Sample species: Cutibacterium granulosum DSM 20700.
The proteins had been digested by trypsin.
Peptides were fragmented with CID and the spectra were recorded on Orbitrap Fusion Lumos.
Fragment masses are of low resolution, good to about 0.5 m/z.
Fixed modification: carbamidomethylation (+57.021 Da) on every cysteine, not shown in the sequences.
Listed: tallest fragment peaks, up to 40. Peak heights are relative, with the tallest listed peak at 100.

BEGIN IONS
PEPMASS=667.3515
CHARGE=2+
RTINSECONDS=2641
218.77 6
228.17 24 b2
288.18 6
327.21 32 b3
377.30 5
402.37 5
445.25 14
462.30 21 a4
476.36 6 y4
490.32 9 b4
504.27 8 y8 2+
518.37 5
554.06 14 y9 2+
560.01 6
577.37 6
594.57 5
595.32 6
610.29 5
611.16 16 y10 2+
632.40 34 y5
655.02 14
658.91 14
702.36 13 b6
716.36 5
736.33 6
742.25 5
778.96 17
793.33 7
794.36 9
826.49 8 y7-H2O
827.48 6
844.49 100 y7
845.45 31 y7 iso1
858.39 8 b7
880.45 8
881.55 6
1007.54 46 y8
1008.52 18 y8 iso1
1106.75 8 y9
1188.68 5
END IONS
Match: INVYPDRPMTK, probability 99%
Mods: none; Error: +1.8 ppm; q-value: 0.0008; Source protein: Large ribosomal subunit protein uL16 (rplP, U1ETN3); Residues: 66-76; Taxon: Cutibacterium granulosum; Neutral mass: 1332.688 Da